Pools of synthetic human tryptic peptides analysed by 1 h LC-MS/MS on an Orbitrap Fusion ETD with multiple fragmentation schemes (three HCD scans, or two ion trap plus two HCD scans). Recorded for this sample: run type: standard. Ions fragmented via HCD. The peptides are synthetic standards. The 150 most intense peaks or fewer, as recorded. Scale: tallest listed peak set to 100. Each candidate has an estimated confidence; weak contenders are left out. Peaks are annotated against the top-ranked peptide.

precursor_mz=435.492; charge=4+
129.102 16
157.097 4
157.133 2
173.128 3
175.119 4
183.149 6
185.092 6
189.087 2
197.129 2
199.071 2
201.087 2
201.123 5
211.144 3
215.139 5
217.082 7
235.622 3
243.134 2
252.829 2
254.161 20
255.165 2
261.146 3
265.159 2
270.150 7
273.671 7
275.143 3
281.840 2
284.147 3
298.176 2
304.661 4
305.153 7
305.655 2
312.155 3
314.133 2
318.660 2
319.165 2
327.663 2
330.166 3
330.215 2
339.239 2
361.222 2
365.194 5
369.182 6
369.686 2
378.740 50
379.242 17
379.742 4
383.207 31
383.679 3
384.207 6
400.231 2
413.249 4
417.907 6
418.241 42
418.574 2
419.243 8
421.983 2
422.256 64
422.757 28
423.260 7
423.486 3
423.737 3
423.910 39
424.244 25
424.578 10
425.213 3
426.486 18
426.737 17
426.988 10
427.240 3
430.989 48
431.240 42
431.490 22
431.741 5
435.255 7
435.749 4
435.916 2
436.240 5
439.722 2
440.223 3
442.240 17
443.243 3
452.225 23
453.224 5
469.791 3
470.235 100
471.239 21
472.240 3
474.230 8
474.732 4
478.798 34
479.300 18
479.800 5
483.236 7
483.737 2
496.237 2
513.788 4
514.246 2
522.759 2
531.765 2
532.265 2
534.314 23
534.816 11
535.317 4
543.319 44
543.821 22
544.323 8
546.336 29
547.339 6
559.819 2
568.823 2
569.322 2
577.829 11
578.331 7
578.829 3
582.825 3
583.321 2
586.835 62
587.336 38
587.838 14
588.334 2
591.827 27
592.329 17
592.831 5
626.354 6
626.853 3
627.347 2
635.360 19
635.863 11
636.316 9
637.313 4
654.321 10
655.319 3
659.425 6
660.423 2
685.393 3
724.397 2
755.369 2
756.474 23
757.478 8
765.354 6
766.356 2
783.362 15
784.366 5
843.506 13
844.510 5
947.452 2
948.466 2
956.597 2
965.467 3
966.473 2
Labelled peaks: 175.119 y1 +R; 361.222 y3 +SV; 418.241 y4 +G; 546.336 y5 +K; 273.671 y5^2; 659.425 y6 +I; 330.215 y6^2; 756.474 y7 +P; 378.740 y7^2; 252.829 y7^3; 843.506 y8 +S; 422.256 y8^2; 281.840 y8^3; 956.597 y9 +I; 478.798 y9^2; 543.319 y10^2 +E; 586.835 y11^2 +S; 635.360 y12^2 +P; 423.910 y12^3; 254.161 b2 +RP; 383.207 b3 +E; 470.235 b4 +S; 235.622 b4^2; 284.147 b5^2 +P; 654.321 b6 +S; 327.663 b6^2; 783.362 b7 +E; 400.231 y4-18; 265.159 y5-17^2; 413.249 y8-18^2; 469.791 y9-18^2; 534.314 y10-18^2; 577.829 y11-18^2; 626.354 y12-18^2; 365.194 b3-18; 452.225 b4-18; 275.143 b5-18^2; 636.316 b6-18; 318.660 b6-18^2; 765.354 b7-18; 439.722 b8-18^2; 965.467 b9-18; 483.236 b9-18^2; 531.765 b10-18^2; 442.240 a4; 755.369 a7; 430.989 p-18^4; 431.240 p-17^4; 157.097 int SP-28; 173.128 int IS-28; 183.149 int PI-28; 185.092 int SP; 189.087 int ES-28; 199.071 int ES-18; 201.123 int IS; 211.144 int PI; 215.139 int EI-28; 217.082 int ES; 243.134 int EI; 298.176 int ISP; 312.155 int SEI-18; 314.133 int PES; 330.166 int SEI; 339.239 int PIK; 255.165 b2 isotope; 379.242 y7^2 isotope; 379.742 y7^2 2nd isotope; 384.207 b3 isotope; 419.243 y4 isotope; 422.757 y8^2 isotope; 423.260 y8^2 2nd isotope; 424.244 y12^3 isotope; 424.578 y12^3 2nd isotope; 431.490 p-17^4 isotope; 431.741 p-17^4 2nd isotope; 443.243 a4 isotope; 453.224 b4-18 isotope; 471.239 b4 isotope; 472.240 b4 2nd isotope; 479.300 y9^2 isotope; 479.800 y9^2 2nd isotope; 483.737 b9-18^2 isotope; 532.265 b10-18^2 isotope; 534.816 y10-18^2 isotope; 535.317 y10-18^2 2nd isotope; 543.821 y10^2 isotope; 544.323 y10^2 2nd isotope; 547.339 y5 isotope; 578.331 y11-18^2 isotope; 578.829 y11-18^2 2nd isotope; 587.336 y11^2 isotope; 587.838 y11^2 2nd isotope; 626.853 y12-18^2 isotope; 635.863 y12^2 isotope; 655.319 b6 isotope; 660.423 y6 isotope; 757.478 y7 isotope; 766.356 b7-18 isotope; 784.366 b7 isotope; 844.510 y8 isotope; 966.473 b9-18 isotope
Possible peptides:
1. RPESPSEISPIKGSVR (prob. 99%)
Modifications: none | Formula: C74H127N23O25 | Calculated monoisotopic mass: 1737.9373 Da | Explained intensity: 84% | Backbone bonds with an ion: 13 of 15 | Order not shown by the fragments: R1-P2, S14-V15